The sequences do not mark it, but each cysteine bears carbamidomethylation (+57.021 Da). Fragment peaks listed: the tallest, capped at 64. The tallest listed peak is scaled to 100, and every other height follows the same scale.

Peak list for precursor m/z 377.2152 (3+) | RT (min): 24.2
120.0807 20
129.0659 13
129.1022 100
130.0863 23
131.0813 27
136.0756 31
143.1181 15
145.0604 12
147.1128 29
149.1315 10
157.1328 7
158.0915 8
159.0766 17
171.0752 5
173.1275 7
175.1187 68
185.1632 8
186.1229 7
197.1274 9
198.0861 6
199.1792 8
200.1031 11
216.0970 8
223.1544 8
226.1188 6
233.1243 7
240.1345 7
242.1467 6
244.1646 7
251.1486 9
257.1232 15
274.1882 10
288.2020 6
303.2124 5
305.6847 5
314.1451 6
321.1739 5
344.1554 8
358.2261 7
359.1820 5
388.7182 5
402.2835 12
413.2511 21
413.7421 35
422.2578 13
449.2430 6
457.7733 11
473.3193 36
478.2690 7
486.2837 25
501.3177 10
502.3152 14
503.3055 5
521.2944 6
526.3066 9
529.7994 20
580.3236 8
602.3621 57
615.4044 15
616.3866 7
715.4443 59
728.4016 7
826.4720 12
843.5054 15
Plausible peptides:
#1 ASGAQLEAKVR, 0.99
Modified residues: none
Molecular formula: C47H84N16O16
Monoisotopic mass: 1128.6251 Da
Intensity explained: 55%
Bonds covered: 10 of 10
From protein: Voltage-gated monoatomic cation channel TMEM109 (TMEM109, Q9BVC6)
Order not shown by the fragments: none
Ions assigned: y_1 at 175.1187; y_6 at 715.4443; y_5 at 602.3621; y_4 at 473.3193; y_7-NH3^2 at 413.7421; a_2 at 131.0813; y_9^2 at 486.2837; y_7-H2O^2 at 413.2511; y_10^2 at 529.7994; b_2 at 159.0766; y_7 at 843.5054; internal GAQ at 257.1232; internal GA at 129.0659; y_7^2 at 422.2578; internal SG at 145.0604; y_7-NH3 at 826.4720; y_3 at 402.2835; internal AQ at 200.1031; y_8^2 at 457.7733; y_2 at 274.1882; b_3 at 216.0970; y_1-NH3 at 158.0915; internal SGAQ at 344.1554; y_6^2 at 358.2261; b_10^2 at 478.2690; b_3-H2O at 198.0861; y_10-NH3^2 at 521.2944

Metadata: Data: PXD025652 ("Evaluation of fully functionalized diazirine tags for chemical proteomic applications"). Sample source (organism): Homo sapiens. Digestion of the proteins employed trypsin. Spectra from Orbitrap Fusion Lumos, fragmentation method HCD.